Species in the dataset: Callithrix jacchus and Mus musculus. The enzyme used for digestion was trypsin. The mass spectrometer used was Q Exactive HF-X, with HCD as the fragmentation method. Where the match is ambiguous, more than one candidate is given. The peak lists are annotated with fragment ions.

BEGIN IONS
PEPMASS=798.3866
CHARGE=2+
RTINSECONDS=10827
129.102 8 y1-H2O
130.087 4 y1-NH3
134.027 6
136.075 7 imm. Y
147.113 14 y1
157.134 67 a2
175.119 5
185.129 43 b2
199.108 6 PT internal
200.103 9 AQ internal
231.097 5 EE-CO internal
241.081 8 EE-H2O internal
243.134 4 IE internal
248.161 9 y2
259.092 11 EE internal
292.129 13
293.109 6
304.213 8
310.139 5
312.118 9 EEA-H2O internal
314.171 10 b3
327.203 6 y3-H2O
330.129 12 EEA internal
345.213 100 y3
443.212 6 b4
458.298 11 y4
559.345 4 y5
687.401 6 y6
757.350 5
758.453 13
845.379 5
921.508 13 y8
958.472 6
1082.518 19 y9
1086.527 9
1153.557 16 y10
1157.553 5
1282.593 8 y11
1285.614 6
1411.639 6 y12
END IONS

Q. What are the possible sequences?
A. AIEEAC[Carboxymethyl]YAQTIPTK
Match confidence: secure

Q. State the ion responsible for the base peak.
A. m/z 345.213 corresponds to y3, i.e. the last 3 residues (PTK), charge 1+.

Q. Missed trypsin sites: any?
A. None present.